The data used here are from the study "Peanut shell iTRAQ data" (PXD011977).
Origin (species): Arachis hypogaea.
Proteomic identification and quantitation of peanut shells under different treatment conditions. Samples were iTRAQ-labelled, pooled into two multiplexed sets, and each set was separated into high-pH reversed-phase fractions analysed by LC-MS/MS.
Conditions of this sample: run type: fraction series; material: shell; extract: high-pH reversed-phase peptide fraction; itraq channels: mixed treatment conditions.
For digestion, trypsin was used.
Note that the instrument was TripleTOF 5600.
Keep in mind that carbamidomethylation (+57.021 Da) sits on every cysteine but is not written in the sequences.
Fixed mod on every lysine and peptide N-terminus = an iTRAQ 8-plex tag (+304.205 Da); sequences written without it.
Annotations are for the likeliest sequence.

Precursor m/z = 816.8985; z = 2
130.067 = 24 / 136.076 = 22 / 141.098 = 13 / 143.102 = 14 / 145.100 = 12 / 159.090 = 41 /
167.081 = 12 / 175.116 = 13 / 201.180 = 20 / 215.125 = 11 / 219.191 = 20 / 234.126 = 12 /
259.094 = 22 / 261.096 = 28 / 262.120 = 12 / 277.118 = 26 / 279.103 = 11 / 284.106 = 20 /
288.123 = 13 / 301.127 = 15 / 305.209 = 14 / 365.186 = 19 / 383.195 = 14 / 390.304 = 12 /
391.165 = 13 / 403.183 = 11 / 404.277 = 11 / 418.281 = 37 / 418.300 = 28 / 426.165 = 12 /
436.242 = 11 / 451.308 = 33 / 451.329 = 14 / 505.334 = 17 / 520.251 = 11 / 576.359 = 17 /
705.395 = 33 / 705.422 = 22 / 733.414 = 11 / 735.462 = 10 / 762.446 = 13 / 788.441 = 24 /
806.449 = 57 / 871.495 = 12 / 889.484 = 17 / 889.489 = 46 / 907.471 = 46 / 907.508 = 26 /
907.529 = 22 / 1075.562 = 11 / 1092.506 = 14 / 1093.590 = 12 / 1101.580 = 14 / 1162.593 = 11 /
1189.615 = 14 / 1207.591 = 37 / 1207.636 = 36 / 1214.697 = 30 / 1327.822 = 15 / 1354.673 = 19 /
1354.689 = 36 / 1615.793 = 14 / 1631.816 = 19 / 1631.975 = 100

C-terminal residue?
Methionine (M).

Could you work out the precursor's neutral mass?
The calculation (m/z − 1.00728) × 2 returns 1631.782 Da.

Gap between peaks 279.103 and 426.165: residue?
A residue mass of 147.068, that of phenylalanine (F), matches the observed gap of 147.062.

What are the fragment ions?
279.10 -> y2 +EM, 426.17 -> y3 +F, 418.30 -> b1 +L, 505.33 -> b2 +S, 576.36 -> b3 +A, 705.40 -> b4 +E, 806.45 -> b5 +T, 907.51 -> b6 +T, 1093.59 -> b7 +W, 1207.64 -> b8 +N, 1354.69 -> b9 +F, 788.44 -> b5-H2O, 889.49 -> b6-H2O, 1075.56 -> b7-H2O, 1189.62 -> b8-H2O, 390.30 -> a1, 288.12 -> int SAE, 391.17 -> int NFE, 403.18 -> int AETT, 159.09 -> immonium W

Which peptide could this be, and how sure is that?
LSAETTWNFEM 99%

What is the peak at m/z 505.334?
The peak at m/z 505.334 comes from b2, that is, the first 2 residues (LS), charge 1+.

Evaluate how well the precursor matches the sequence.
The deviation from the calculated m/z of 816.8977 is +1.0 ppm.

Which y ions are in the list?
y2 and y3.